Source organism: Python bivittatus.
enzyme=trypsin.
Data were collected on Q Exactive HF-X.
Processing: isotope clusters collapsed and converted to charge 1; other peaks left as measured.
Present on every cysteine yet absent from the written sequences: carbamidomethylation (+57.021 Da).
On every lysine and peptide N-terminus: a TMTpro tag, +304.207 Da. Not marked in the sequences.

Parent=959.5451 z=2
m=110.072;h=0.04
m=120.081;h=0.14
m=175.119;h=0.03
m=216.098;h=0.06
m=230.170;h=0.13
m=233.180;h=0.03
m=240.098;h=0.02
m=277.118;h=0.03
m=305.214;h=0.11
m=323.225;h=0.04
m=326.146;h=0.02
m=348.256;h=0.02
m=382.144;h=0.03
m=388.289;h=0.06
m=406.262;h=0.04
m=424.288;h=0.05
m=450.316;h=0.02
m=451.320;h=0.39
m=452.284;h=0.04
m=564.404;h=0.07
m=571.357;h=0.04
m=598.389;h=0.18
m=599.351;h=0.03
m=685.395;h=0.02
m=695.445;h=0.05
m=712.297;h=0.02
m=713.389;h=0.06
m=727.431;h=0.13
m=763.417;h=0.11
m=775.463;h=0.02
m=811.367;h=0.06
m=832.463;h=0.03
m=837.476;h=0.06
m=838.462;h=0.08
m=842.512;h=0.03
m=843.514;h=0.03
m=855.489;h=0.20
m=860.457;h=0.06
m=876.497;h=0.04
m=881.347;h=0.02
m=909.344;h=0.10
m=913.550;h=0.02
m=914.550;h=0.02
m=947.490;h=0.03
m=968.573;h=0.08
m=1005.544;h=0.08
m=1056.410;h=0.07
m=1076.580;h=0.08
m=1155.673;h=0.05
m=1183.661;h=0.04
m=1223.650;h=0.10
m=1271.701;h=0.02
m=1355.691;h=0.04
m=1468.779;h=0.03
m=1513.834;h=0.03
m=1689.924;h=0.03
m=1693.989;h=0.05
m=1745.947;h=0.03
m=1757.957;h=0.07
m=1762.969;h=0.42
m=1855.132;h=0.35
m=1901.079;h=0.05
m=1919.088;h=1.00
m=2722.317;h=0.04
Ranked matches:
1. TLEDLEAFMLK: 99%
PTMs: only the fixed ones
Chemical formula: C75[13C]14H146N14[15N]4O25S
Calculated monoisotopic mass: 1917.0778 Da
Cleavages seen: 8 of 10
Observed mass: 1917.076 Da
Annotated peaks:
mz,ion
451.320,y1+
564.404,y2+
695.445,y3+
842.512,y4+
913.550,y5+
1155.673,y7+
406.262,b1+
763.417,b4+
876.497,b5+
1005.544,b6+
1076.580,b7+
1223.650,b8+
120.081,imm(F)
305.214,cleaved tag
843.514,y4+ iso1
914.550,y5+ iso1